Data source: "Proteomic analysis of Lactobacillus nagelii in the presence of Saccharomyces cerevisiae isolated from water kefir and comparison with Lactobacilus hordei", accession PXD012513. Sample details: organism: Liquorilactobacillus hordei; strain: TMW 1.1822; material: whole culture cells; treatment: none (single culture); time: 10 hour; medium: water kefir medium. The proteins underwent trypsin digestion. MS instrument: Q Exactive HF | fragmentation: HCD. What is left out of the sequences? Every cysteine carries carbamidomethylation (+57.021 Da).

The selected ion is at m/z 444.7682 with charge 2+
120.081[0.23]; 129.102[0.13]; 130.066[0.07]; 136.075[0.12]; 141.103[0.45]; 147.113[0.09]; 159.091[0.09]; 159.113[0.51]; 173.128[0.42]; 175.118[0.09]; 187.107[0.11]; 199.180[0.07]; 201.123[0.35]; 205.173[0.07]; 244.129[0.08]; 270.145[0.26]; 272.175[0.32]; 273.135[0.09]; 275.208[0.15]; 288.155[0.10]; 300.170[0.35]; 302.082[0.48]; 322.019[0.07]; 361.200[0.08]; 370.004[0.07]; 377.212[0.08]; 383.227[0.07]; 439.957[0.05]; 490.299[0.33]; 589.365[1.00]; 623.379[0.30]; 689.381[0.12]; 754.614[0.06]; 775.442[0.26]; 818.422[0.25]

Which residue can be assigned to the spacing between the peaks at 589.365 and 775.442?
Observed difference: 186.077. Matching residue: tryptophan (W). Residue mass: 186.079.

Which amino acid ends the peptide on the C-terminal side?
Arginine, symbol R.

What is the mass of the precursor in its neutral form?
Multiplying (m/z − 1.00728) by 2 gives a neutral mass of 887.522 Da.

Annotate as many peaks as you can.
- 159.091: imm. W
- 175.118: y1
- 272.175: a2
- 300.170: b2
- 377.212: y3
- 490.299: y4
- 589.365: y5
- 775.442: y6

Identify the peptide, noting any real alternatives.
IWVITTR
Estimated probability: 99%